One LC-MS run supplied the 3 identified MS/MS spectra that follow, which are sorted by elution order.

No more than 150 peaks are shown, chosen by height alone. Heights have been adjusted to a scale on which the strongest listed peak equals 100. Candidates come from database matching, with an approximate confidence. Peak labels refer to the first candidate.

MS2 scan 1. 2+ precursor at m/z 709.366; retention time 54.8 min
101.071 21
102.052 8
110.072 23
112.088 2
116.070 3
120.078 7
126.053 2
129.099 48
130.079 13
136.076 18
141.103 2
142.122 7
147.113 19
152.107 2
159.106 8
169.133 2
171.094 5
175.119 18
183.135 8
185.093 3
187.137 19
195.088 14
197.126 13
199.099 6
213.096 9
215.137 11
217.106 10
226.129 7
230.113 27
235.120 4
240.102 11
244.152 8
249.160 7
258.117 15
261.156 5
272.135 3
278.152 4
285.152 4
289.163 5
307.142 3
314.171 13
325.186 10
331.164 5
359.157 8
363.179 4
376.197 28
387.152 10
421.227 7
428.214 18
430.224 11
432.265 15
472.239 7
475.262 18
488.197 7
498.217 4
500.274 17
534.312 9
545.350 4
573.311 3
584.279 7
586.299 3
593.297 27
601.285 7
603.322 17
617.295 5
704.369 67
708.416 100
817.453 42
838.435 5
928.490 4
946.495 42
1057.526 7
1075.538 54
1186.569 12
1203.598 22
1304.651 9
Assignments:
704.37 → y6+
1075.54 → y9+
946.50 → y8+
817.45 → y7+
376.20 → y3+
230.11 → int TQ
593.30 → y10-H2O++
1203.60 → y10+
101.07 → imm(Q)
175.12 → y1+
475.26 → y4+
603.32 → y5+
197.13 → b2-H2O+
1186.57 → y10-NH3+
215.14 → b2+
325.19 → b3-H2O+
387.15 → int QEE
1304.65 → y11+
359.16 → int TQE
1057.53 → y9-H2O+
601.29 → b5+
488.20 → int TQEE
472.24 → b4+
289.16 → y2+
928.49 → y8-H2O+
272.14 → y2-NH3+
586.30 → y5-NH3+
112.09 → imm(R-NH3)
Peptide: ITQEEITQVSNR (high)
Molecular formula: C58H100N18O23
Calculated monoisotopic mass: 1416.7209 Da
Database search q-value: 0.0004
Organism: Campylobacter jejuni
Measured neutral mass: 1416.717 Da
Stretches of unproven order: none

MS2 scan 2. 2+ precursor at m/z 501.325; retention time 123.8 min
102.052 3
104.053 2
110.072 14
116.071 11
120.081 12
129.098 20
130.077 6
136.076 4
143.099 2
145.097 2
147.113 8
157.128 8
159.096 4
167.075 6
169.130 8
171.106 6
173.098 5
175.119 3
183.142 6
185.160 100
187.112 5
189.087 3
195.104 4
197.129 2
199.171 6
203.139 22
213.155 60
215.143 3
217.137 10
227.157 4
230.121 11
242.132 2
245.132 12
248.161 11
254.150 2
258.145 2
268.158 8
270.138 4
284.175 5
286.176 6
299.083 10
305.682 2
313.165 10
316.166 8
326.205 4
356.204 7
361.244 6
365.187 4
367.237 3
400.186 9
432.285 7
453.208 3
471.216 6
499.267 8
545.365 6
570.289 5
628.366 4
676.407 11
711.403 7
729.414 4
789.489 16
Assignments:
789.49 → y7+
676.41 → y6+
248.16 → y2+
147.11 → y1+
432.29 → y4+
545.37 → y5+
361.24 → y3+
104.05 → imm(M)
Peptide: VLLMLALTK (fairly high)
Molecular formula: C47H88N10O11S
Calculated monoisotopic mass: 1000.6355 Da
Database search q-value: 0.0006
Measured neutral mass: 1000.635 Da
Stretches of unproven order: V1-L2

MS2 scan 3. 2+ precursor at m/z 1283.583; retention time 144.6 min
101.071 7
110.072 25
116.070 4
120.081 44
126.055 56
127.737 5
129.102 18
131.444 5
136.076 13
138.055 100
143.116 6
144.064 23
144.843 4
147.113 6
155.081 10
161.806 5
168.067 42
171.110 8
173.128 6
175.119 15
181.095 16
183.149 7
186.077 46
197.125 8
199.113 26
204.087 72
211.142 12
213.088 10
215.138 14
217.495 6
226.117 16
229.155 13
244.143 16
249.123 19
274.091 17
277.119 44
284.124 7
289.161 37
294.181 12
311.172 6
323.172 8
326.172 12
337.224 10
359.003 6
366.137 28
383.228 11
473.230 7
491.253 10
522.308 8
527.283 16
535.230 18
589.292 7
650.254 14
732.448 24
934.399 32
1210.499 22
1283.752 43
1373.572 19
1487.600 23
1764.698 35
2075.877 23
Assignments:
120.08 → imm(F)
277.12 → b2+
289.16 → y2+
1764.70 → y14+
934.40 → y8+
1487.60 → y12+
2075.88 → y17+
1210.50 → y10+
249.12 → a2+
1373.57 → y11+
535.23 → y4+
175.12 → y1+
650.25 → y5+
136.08 → imm(Y)
491.25 → b4+
589.29 → int PTLNY
473.23 → b4-H2O+
Peptide: FEITPTLNYNYFEGNLDMDNR (high)
Molecular formula: C114H164N28O38S
Calculated monoisotopic mass: 2565.1482 Da
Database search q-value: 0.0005
Measured neutral mass: 2565.151 Da
Stretches of unproven order: F1-E2, I3-T4, P5-L7, N8-Y9, F12-E13, G14-L16, M18-D19

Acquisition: The sample analysed here came from Campylobacter jejuni subsp. jejuni 81116. Periplasmic extracts (TSE osmotic shock), TCA precipitation, TCEP reduction, MMTS blocking, trypsin digestion, Oasis SPE; nanoAcquity UPLC BEH C18 (160 min ACN gradient) coupled to Q Exactive; pooled samples also measured in three m/z ranges. Sample details: strain: 81116; genome: CP000814; material: cells; extract: periplasmic proteins (osmotic shock, TCA precipitation); medium: BHI with 5% fetal bovine serum; time: 16-18 h; setting: microaerobic, 37 °C. Enzyme used for proteolysis: trypsin. Acquisition instrument: Q Exactive.